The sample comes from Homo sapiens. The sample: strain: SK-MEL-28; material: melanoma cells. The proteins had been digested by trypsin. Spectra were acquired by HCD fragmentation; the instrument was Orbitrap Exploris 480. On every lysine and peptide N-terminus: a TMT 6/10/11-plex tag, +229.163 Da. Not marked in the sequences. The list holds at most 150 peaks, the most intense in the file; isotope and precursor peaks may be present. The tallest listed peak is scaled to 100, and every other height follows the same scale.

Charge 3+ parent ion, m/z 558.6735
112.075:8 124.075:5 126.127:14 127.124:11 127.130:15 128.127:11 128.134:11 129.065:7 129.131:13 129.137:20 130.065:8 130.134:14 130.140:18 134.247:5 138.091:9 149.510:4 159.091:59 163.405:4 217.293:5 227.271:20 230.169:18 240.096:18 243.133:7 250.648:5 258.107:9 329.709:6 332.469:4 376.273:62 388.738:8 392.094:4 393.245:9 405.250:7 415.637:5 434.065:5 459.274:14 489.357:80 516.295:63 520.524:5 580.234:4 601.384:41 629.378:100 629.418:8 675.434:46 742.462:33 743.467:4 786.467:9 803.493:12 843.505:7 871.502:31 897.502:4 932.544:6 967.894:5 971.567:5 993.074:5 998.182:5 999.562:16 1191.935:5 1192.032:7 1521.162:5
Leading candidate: GTAGLLEQWLK [99%]
Chemical formula: C72[13C]8H130N16[15N]2O20
Monoisotopic mass: 1672.9918 Da
Bonds covered: 8 of 10
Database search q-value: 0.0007
Source protein: Abasic site processing protein HMCES (HMCES, Q96FZ2)
Residues: 329-339
Residues the ladder does not order: G1-A3
Assignments:
376.273,y1
489.357,y2
675.434,y3
803.493,y4
459.274,b3
516.295,b4
629.378,b5
742.462,b6
871.502,b7
999.562,b8
329.709,y3-NH3++
786.467,y4-NH3
601.384,a5
843.505,a7
971.567,a8
129.065,internal-AG
240.096,internal-EQ-H2O
243.133,internal-LE
258.107,internal-EQ
159.091,imm W
230.169,whole tag
126.127,reporter ion
127.124,reporter ion
127.130,reporter ion
128.127,reporter ion
128.134,reporter ion
129.131,reporter ion
129.137,reporter ion
130.134,reporter ion
130.140,reporter ion
743.467,b6 13C